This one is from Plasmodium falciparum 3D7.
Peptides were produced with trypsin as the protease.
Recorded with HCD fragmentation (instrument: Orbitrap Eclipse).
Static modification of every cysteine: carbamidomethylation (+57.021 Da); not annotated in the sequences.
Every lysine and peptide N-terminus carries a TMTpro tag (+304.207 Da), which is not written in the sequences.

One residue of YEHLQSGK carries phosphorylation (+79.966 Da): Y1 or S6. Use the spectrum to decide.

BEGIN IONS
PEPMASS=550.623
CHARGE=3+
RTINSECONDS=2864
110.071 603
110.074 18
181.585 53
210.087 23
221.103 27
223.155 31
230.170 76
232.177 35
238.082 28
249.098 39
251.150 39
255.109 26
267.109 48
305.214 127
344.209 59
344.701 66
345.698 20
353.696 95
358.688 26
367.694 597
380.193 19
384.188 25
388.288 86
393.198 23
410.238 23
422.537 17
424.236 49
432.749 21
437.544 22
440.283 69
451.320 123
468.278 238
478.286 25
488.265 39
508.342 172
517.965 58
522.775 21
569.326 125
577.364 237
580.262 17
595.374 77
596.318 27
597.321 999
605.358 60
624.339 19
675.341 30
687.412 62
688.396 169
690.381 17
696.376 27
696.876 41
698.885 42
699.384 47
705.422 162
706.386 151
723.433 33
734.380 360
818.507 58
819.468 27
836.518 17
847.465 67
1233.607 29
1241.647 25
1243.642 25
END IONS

S6, not Y1, is consistent with b3++ at 367.694, b2 at 597.321 and b3 at 734.380. The site is S6: YEHLQS(ph)GK.

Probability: 99%
Peaks accounted for:
* 110.071 = imm H
* 223.155 = internal HL-CO
* 249.098 = internal EH-H2O
* 251.150 = internal HL
* 267.109 = internal EH
* 305.214 = cleaved tag
* 358.688 = b3-H2O++
* 367.694 = b3++
* 380.193 = internal EHL
* 393.198 = y4-H2O++
* 424.236 = b4++
* 440.283 = a1
* 451.320 = y1
* 468.278 = b1
* 478.286 = y6-H3PO4++
* 488.265 = b5++
* 508.342 = y2
* 517.965 = precursor-H3PO4+++
* 522.775 = b6-H3PO4++
* 569.326 = a2
* 577.364 = y3-H3PO4
* 597.321 = b2
* 675.341 = y3
* 705.422 = y4-H3PO4
* 706.386 = a3
* 734.380 = b3
* 818.507 = y5-H3PO4
* 819.468 = a4
* 847.465 = b4